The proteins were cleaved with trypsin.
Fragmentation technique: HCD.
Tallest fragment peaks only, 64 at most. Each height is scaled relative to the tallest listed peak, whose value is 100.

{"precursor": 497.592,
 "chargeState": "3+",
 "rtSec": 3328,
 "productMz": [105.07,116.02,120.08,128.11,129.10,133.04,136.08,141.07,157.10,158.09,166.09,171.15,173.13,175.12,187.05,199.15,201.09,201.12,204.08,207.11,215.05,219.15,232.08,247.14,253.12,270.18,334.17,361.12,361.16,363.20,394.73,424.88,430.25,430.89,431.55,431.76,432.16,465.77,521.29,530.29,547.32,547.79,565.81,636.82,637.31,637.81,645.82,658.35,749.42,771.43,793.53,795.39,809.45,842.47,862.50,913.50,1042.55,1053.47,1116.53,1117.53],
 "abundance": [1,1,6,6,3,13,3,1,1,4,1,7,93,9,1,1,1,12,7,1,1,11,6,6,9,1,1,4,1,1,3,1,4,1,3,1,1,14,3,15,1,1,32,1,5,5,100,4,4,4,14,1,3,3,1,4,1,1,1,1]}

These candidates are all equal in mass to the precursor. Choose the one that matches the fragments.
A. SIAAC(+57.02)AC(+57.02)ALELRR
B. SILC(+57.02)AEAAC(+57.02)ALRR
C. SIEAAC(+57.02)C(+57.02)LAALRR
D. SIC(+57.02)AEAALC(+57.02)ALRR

Choice D, SIC(+57.02)AEAALC(+57.02)ALRR. How many b and y ions match? 3 for A, 3 for B, 4 for C and 9 for D.

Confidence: secure, 99%
What each peak is:
* 175.12 = y1
* 394.73 = y6^2
* 430.25 = y7^2
* 465.77 = y8^2
* 530.29 = y9^2
* 565.81 = y10^2
* 645.82 = y11^2
* 430.89 = y11^3
* 201.12 = b2
* 361.16 = b3
* 158.09 = y1-NH3
* 658.35 = y5-NH3
* 771.43 = y6-NH3
* 842.47 = y7-NH3
* 1042.55 = y9-NH3
* 521.29 = y9-H2O^2
* 636.82 = y11-H2O^2
* 637.31 = y11-NH3^2
* 173.13 = a2
* 201.09 = int AE
* 204.08 = int C(+57.02)A-CO
* 232.08 = int C(+57.02)A
* 361.12 = int C(+57.02)AE
* 432.16 = int C(+57.02)AEA
* 133.04 = C(cam) immonium
* 637.81 = y11-NH3^2 M+1